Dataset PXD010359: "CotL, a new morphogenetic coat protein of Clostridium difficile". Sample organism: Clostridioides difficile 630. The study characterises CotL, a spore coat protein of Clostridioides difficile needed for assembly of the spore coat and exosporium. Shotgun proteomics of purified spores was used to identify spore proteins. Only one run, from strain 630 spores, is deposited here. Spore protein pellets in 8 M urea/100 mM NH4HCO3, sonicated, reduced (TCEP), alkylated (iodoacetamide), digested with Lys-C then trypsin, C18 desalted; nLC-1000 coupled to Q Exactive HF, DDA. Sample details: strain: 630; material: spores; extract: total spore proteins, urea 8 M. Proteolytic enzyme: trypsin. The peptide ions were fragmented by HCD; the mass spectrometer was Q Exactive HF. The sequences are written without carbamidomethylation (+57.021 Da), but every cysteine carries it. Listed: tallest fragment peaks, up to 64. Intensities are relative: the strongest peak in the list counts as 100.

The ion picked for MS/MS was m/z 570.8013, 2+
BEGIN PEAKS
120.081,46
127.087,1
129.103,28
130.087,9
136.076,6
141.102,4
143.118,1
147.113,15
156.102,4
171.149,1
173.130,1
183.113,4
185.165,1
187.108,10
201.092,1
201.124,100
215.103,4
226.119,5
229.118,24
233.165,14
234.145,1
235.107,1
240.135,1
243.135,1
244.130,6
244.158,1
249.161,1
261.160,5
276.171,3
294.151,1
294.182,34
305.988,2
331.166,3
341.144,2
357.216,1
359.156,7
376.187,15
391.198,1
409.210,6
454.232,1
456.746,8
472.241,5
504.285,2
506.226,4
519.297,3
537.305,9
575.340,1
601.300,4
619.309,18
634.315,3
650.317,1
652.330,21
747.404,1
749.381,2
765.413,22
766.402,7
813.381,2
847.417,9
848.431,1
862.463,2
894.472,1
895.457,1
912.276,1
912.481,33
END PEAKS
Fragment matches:
ion	m/z
y1 +K	147.11
y2 +F	294.18
y3 +D	409.21
y4 +K	537.31
y5 +D	652.33
y6 +I	765.41
y7 +F	912.48
y7^2+	456.75
b2 +DI	229.12
b3 +F	376.19
b7	847.42
y1-H2O	129.10
y1-NH3	130.09
y2-H2O	276.17
y3-H2O	391.20
y4-H2O	519.30
y5-H2O	634.32
y6-H2O	747.40
y7-H2O	894.47
y7-NH3	895.46
y8-H2O^2+	504.29
a2	201.12
IF-CO internal	233.17
DK internal	244.13
IF internal	261.16
IDK internal	357.22
DKD internal	359.16
IDKD internal	472.24
DKDF internal	506.23
imm F	120.08
Proposed peptide: DIFIDKDFK
Match confidence: 0.99
Mods: none
Elemental formula: C54H81N11O16
Error: +1.6 ppm
Intensity explained: 82%
Bonds covered: 7 of 8
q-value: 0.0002
Taxon: Clostridioides difficile
Neutral mass: 1139.588 Da